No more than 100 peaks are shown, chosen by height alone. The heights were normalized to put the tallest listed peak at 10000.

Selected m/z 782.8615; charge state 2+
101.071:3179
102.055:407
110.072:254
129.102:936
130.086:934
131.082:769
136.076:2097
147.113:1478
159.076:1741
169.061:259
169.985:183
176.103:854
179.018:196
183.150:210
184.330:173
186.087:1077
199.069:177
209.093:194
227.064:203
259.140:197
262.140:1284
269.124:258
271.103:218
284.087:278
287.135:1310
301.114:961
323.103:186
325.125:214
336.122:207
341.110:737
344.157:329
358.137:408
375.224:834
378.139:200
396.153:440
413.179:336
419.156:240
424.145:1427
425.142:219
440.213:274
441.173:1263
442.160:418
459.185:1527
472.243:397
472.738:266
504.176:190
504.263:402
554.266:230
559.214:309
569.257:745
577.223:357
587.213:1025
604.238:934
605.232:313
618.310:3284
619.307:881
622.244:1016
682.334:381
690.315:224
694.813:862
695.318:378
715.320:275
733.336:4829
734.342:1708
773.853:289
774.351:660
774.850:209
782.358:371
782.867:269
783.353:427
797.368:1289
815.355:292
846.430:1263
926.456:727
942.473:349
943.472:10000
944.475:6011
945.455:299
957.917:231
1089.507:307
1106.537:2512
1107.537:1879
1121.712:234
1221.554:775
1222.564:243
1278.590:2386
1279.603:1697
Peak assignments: 147.113 -> y(1); 262.140 -> y(2); 375.224 -> y(3); 504.263 -> y(4); 618.310 -> y(5); 733.336 -> y(6); 846.430 -> y(7); 943.472 -> y(8); 472.243 -> y(8)^2+; 1106.537 -> y(9); 1221.554 -> y(10); 1278.590 -> y(11); 159.076 -> b(2); 287.135 -> b(3); 344.157 -> b(4); 459.185 -> b(5); 622.244 -> b(6); 129.102 -> y(1)-H2O; 130.086 -> y(1)-NH3; 715.320 -> y(6)-H2O; 926.456 -> y(8)-NH3; 1089.507 -> y(9)-NH3; 694.813 -> y(12)-H2O^2+; 269.124 -> b(3)-H2O; 441.173 -> b(5)-H2O; 442.160 -> b(5)-NH3; 604.238 -> b(6)-H2O; 815.355 -> b(8)-NH3; 131.082 -> a(2); 259.140 -> a(3); 773.853 -> parent-H2O^2+; 774.351 -> parent-NH3^2+; 186.087 -> GQ internal; 301.114 -> QGD internal; 336.122 -> GDY internal; 358.137 -> GQGD internal; 440.213 -> PLN(+0.98)N internal; 569.257 -> PLN(+0.98)NE internal; 101.071 -> immonium Q; 102.055 -> immonium E; 136.076 -> immonium Y; 695.318 -> y(12)-H2O^2+ 13C; 734.342 -> y(6) 13C; 774.850 -> parent-NH3^2+ 13C; 944.475 -> y(8) 13C; 1107.537 -> y(9) 13C; 1222.564 -> y(10) 13C; 1279.603 -> y(11) 13C
Best candidate: TGQGDYPLN(+0.98)NELDK
Probability: 0.95
Modifications: deamidation on N9; Precursor error: +2.0 ppm; Protein match: E3 UFM1-protein ligase 1 (UFL1, O94874); Residues: 746-759; Species: Homo sapiens; Measured neutral mass: 1563.708 Da

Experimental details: The analysed material came from Homo sapiens. Recorded for this sample: method: Q Exactive, LC-MS/MS. Proteolysis: trypsin. Fragmented using HCD.